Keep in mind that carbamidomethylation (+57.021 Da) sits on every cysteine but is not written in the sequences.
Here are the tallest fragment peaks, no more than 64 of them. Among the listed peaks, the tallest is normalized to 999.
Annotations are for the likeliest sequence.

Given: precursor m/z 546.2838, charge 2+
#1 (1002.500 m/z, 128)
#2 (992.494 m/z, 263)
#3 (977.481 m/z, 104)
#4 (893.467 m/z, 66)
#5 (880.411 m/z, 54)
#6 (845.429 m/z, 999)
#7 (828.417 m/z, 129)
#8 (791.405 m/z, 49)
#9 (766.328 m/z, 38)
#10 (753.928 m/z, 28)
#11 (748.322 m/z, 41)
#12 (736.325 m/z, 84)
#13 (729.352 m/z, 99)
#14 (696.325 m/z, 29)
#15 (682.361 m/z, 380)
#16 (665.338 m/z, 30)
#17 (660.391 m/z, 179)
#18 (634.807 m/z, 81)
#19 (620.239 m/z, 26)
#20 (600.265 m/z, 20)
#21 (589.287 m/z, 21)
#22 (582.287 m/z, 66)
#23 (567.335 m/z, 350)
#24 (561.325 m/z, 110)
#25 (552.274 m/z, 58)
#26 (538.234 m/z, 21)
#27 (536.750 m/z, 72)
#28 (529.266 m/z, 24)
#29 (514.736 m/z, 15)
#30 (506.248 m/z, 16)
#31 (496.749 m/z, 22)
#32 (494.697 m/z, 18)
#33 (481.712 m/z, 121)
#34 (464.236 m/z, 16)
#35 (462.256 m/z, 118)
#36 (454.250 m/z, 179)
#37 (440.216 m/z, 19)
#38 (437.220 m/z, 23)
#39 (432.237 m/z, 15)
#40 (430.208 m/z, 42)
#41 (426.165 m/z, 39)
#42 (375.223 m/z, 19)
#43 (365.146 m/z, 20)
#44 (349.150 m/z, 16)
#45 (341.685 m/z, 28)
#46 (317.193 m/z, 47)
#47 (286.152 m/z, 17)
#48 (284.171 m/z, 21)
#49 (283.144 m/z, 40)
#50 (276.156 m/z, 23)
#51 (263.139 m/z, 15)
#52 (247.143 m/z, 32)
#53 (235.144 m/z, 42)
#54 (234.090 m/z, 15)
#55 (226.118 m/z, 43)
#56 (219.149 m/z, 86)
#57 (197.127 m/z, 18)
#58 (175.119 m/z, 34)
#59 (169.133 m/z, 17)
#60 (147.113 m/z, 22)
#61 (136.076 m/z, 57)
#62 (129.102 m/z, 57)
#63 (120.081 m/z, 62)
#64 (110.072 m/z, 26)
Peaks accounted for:
- imm(H), 110.07
- imm(F), 120.08
- imm(Y), 136.08
- y1, 175.12
- a2, 219.15
- b2, 247.14
- y5^2, 284.17
- y3, 317.19
- y6^2, 341.69
- int(FYD), 426.17
- y4-NH3, 437.22
- y4, 454.25
- y8^2, 496.75
- y5, 567.34
- y6-NH3, 665.34
- y6, 682.36
- y7, 845.43
- y8, 992.49
Putative peptide: VFYDLHAAR (prob. 99%)
Mods: none | Elemental formula: C51H74N14O13 | Matched intensity: 54% | Bonds covered: 7 of 8 | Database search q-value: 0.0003 | Protein match: 2-oxoglutarate dehydrogenase, mitochondrial (PPAR00522_LOCUS21743, A0A7S0YTI5) | Measured neutral mass: 1090.553 Da

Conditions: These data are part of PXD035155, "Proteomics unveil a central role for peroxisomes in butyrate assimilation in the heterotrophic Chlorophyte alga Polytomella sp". Taxon: Polytomella sp. SAG 198.80. Total cell proteins stacked in 12% SDS-PAGE, in-gel trypsin digestion; nanoLC-MS/MS on Ultimate 3000 RSLCnano with C18 column (80 min gradient) and Q Exactive HF; label-free MS1 quantification. Recorded for this sample: strain: SAG 198.80; material: cells; medium: HBP medium with butyrate (1 gC/L); time: exponential growth phase. The peptides result from digestion with trypsin. Instrument for these spectra: Q Exactive HF.